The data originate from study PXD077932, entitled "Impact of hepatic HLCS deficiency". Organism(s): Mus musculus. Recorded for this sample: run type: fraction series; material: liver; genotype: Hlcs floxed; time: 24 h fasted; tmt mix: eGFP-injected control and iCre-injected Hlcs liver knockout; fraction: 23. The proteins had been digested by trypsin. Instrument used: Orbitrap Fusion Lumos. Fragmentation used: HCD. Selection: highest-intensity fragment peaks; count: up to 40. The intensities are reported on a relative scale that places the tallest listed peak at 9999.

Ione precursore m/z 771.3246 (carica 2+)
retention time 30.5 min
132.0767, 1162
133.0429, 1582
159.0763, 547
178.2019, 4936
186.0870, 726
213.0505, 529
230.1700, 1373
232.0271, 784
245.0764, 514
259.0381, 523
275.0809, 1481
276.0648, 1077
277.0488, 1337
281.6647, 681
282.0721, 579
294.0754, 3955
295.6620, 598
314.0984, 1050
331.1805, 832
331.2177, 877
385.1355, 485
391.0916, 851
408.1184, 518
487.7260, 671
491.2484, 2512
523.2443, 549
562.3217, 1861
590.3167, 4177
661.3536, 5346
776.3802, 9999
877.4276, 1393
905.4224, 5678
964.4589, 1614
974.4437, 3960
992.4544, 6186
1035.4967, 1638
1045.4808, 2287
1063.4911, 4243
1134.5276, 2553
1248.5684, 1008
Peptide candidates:
1. [TMT6plex]-TC[Carbamidomethyl]VADESAANC[Carbamidomethyl]D: 99%
Calculated monoisotopic mass: 1540.6337 Da
Matched intensity: 82%
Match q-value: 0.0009
Residues whose order the peaks leave open: C11-D12
Marked peaks: 133.0429 = imm. C(cam) | 159.0763 = internal SA | 186.0870 = internal AN | 230.1700 = cleaved tag | 245.0764 = internal DE | 275.0809 = internal NC[Carbamidomethyl] | 276.0648 = y2-H2O | 294.0754 = y2 | 331.2177 = b1 | 391.0916 = y3-NH3 | 408.1184 = y3 | 491.2484 = b2 | 562.3217 = a3 | 590.3167 = b3 | 661.3536 = b4 | 776.3802 = b5 | 877.4276 = a6 | 905.4224 = b6 | 964.4589 = a7 | 974.4437 = b7-H2O | 992.4544 = b7 | 1035.4967 = a8 | 1045.4808 = b8-H2O | 1063.4911 = b8 | 1134.5276 = b9 | 1248.5684 = b10